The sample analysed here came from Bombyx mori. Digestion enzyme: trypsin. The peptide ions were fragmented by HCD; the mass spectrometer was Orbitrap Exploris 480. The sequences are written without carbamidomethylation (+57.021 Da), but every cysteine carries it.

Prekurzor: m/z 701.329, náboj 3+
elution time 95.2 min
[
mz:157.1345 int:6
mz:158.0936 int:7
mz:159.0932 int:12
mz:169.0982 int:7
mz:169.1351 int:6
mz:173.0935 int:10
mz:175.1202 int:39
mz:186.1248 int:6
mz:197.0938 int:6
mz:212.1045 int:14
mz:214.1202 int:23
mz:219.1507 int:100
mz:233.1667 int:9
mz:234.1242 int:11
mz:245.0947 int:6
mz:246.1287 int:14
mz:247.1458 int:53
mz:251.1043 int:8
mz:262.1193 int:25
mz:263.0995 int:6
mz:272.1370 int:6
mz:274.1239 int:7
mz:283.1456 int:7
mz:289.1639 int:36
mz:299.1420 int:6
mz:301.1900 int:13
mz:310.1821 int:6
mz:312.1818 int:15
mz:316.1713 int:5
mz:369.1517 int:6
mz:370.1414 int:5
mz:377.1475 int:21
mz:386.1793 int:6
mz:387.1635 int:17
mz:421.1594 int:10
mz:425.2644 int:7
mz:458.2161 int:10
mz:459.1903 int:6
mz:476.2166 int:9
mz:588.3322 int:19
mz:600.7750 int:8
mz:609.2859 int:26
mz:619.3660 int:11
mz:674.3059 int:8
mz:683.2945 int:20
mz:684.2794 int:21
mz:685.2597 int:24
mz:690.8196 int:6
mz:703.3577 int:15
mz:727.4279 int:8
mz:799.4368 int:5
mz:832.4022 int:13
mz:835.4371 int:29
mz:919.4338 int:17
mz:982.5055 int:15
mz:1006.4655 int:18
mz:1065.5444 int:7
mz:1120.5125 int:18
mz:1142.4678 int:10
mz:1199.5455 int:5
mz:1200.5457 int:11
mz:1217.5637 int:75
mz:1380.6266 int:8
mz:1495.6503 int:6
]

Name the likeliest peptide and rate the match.
  FVVNFDYPNSSEDYIHR (prob. 99%)

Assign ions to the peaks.
a2 219.1507
y10 1217.5637
b2 247.1458
y1 175.1202
y10(2+) 609.2859
int NF 262.1193
int VN 214.1202
int NFD 377.1475
y4 588.3322
y9 1120.5125
y8 1006.4655
y7 919.4338
y5 703.3577
y2 312.1818
int PN 212.1045
y6 832.4022
int NF-CO 234.1242
y10-NH3 1200.5457
int VNFD 476.2166
y10-NH3(2+) 600.7750
y11 1380.6266
y3 425.2644
y1-NH3 158.0936
y11(2+) 690.8196
int VN-CO 186.1248
y12 1495.6503
y10-H2O 1199.5455

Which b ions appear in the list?
b2.

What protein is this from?
RNA helicase (A0A8R1WKE7), residues 551 to 567 (shared; other genes: 1).